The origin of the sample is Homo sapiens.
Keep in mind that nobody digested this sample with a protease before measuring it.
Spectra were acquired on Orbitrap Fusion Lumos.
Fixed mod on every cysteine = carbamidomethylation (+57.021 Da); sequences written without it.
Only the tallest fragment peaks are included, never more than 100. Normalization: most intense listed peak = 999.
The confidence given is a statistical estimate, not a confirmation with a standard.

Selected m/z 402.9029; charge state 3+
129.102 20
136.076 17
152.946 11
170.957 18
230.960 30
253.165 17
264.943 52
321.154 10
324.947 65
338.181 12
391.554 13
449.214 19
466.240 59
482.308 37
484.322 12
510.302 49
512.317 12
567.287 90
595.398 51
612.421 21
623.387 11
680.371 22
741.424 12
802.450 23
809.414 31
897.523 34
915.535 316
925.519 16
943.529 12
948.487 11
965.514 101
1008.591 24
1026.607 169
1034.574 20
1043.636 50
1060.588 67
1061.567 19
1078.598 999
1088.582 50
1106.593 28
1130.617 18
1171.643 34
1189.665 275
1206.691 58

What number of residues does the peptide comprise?
9 residues in total.

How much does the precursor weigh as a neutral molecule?
1205.687 Da, from (m/z − 1.00728) × 3.

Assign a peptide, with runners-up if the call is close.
{"KLRELTQRY": "99%"}

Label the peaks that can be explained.
- Imm-Y, 136.076
- y2-NH3, 321.154
- y2, 338.181
- y3-NH3, 449.214
- y3, 466.240
- b4-NH3, 510.302
- int LREL, 512.317
- y4, 567.287
- b5-NH3, 623.387
- y5, 680.371
- y6, 809.414
- y7-NH3, 948.487
- y7, 965.514
- b8-NH3, 1008.591
- y8-H2O, 1060.588
- y8-NH3, 1061.567
- y8, 1078.598
- parent, 1206.691

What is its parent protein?
Speriolin-like protein (SPATC1L, Q9H0A9), residues 246 to 254.